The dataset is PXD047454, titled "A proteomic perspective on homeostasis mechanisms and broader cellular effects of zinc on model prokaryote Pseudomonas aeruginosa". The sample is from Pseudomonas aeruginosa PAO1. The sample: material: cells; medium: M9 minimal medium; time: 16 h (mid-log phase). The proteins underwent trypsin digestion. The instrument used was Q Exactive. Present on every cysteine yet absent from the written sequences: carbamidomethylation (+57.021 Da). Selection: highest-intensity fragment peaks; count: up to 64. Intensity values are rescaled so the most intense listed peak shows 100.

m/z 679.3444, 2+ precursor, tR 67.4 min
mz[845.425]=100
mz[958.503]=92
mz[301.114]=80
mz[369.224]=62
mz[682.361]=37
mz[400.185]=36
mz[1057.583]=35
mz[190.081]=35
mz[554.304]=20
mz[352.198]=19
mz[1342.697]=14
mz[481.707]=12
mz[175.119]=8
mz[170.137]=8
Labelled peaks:
| m/z | ion |
|---|---|
| 175.119 | y1 |
| 369.224 | y3 |
| 554.304 | y5 |
| 682.361 | y6 |
| 845.425 | y7 |
| 958.503 | y8 |
| 1057.583 | y9 |
| 301.114 | b3 |
| 400.185 | b4 |
| 352.198 | y3-NH3 |
Match: DGQVLYQANPPR (firm)
Formula: C59H92N18O19
Calculated monoisotopic mass: 1356.6786 Da
Precursor mass error: -3.2 ppm
Backbone bonds with an ion: 7 of 11
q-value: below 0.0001
Protein: Penicillin-binding protein 1A (mrcA, Q07806)
Protein positions: 595-606
Organism: Pseudomonas aeruginosa
Order not shown by the fragments: D1-Q3, A8-N9